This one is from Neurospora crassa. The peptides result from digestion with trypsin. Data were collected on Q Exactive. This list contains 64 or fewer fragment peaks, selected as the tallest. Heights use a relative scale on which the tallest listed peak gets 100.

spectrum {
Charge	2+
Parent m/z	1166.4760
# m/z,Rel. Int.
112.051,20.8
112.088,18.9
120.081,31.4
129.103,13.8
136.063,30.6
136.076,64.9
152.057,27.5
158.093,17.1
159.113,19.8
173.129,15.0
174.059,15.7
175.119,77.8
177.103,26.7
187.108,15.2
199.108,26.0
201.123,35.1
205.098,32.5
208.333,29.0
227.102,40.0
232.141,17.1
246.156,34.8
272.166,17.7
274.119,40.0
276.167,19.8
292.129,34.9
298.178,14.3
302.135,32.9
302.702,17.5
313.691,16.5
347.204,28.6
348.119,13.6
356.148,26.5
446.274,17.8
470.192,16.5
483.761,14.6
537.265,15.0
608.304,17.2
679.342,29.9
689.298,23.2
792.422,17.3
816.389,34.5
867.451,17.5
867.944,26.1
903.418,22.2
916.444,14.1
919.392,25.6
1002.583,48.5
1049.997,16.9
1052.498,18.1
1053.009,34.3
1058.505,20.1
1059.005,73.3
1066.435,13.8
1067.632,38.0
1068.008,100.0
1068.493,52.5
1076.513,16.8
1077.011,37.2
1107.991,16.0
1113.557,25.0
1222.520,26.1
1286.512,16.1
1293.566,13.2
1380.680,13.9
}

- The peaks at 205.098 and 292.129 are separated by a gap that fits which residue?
  The residue matching the gap of 87.031 is serine (S), residue mass 87.032.

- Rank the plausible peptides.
  GFSVDPEENAGYM(ox)TEY(ph)VATR
Conf.: 95%
Close rivals: none found

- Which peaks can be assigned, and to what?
  175.119 = y1, 136.076 = imm(Y), 274.119 = b3-H2O, 292.129 = b3, 302.135 = internal-SVD, 205.098 = b2, 120.081 = imm(F), 347.204 = y3, 177.103 = a2, 356.148 = internal-PEE, 1222.520 = y10-CH4SO, 919.392 = y7, 689.298 = y5, 276.167 = y2, 112.088 = imm(R-NH3), 446.274 = y4, 158.093 = y1-NH3, 470.192 = internal-PEEN, 1286.512 = y10, 1066.435 = y8

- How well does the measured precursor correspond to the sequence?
  The computed m/z is 1166.4774; the error is therefore -1.2 ppm.

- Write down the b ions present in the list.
  b2 and b3.

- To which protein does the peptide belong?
  Mitogen-activated protein kinase (mak-1, Q7RVR1), residues 173 to 192.

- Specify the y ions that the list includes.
  y1, y2, y3, y4, y5, y7, y8 and y10.